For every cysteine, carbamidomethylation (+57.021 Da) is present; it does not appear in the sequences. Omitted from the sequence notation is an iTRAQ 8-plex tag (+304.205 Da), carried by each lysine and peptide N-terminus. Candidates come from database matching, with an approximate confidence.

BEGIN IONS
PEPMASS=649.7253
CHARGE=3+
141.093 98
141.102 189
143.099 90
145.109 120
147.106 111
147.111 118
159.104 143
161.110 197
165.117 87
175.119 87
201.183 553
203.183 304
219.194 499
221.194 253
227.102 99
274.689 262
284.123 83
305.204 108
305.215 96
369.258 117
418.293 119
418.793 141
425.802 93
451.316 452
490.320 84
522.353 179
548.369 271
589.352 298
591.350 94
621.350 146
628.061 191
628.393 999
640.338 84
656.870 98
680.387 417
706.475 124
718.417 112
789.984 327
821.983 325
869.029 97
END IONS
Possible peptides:
1. IKEM[+15.9949]DALAK (confidence 99%)
Modifications: oxidation on M4
Monoisotopic mass: 1946.1639 Da
Error: -5.0 ppm
Intensity explained: 29%
Backbone bonds with an ion: 7 of 8
Order not fixed by the main ion series: M4-D5
Ions assigned:
305.215  intact tag
418.293  b1
425.802  b2^2
451.316  y1
490.320  b3^2
522.353  y2
621.350  b5^2
628.393  precursor-64^3
656.870  b6^2
706.475  y4

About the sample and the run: Origin (species): Phaeodactylum tricornutum. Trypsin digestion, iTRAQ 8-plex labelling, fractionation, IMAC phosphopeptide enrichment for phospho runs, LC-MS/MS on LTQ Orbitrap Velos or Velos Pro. Experimental condition: material: cells; fraction: fraction 2. The instrument in this experiment was LTQ Orbitrap Velos.